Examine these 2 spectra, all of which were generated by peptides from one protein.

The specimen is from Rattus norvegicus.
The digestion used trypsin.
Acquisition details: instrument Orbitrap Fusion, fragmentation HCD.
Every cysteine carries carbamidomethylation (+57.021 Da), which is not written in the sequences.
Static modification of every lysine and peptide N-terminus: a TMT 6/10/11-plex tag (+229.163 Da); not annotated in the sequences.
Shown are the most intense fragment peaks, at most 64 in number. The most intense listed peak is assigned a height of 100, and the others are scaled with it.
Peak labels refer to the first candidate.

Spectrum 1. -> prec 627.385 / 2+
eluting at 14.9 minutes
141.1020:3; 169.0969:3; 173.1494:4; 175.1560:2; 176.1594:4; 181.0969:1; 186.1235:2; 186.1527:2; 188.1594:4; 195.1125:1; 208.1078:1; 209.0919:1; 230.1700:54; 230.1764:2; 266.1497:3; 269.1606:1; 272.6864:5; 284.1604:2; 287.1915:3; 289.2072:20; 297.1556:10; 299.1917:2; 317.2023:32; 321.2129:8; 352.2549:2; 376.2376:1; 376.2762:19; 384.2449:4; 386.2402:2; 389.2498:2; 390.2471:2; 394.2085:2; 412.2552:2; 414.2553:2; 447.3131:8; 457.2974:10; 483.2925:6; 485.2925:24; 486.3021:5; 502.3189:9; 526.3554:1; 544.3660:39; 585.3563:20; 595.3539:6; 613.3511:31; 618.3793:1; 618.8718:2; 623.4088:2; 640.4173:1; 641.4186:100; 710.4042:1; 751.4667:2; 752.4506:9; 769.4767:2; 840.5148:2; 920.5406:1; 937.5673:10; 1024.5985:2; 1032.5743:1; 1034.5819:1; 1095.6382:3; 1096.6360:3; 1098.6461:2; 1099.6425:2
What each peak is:
641.4186,y4
230.1700,whole tag
544.3660,y3
317.2023,b1
613.3511,b4
485.2925,b3
585.3563,a4
289.2072,a1
376.2762,y1
937.5673,y7
457.2974,a3
297.1556,internal PAQ
752.4506,y5-NH3
447.3131,y2
321.2129,y4^2+
141.1020,internal PA-CO
169.0969,internal PA
266.1497,internal PPA
623.4088,y4-H2O
394.2085,internal PAQP
769.4767,y5
618.8718,precursor-NH3^2+
414.2553,b2
840.5148,y6
710.4042,b5
920.5406,y7-NH3
618.3793,precursor-H2O^2+
195.1125,internal PP
526.3554,y3-H2O
Sequences that fit: {"SPAQPPAK": 0.99}

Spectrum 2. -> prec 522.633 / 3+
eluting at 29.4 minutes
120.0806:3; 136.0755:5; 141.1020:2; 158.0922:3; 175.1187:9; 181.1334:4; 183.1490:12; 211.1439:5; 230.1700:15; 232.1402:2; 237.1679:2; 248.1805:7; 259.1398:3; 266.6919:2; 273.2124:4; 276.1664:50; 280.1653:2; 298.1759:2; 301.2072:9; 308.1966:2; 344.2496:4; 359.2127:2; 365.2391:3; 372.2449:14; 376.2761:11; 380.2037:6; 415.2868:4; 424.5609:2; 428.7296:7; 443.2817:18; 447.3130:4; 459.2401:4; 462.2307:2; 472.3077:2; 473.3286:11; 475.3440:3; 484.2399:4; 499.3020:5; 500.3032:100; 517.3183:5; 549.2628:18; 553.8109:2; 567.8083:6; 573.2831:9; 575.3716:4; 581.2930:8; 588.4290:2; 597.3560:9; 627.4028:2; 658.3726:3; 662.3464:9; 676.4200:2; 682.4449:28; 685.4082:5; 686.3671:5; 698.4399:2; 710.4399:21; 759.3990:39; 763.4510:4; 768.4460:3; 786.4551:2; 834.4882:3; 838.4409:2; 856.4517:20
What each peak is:
500.3032,b4
276.1664,y2
759.3990,y7
682.4449,a6
710.4399,b6
856.4517,y8
443.2817,b3
549.2628,y5
230.1700,whole tag
372.2449,b2
183.1490,internal PL-CO
301.2072,b1
662.3464,y6
175.1187,y1
597.3560,b5
581.2930,internal PPISAD
428.7296,y8^2+
380.2037,y7^2+
211.1439,internal PL
344.2496,a2
415.2868,a3
273.2124,a1
484.2399,internal PISAD
259.1398,y2-NH3
158.0922,y1-NH3
298.1759,internal PIS
472.3077,a4
462.2307,y4
308.1966,internal PLP
838.4409,y8-H2O
280.1653,internal PIS-H2O
Sequences that fit: {"AAAGPLPPISADTR": 0.99}

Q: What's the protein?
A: Protein piccolo (Pclo, Q9JKS6).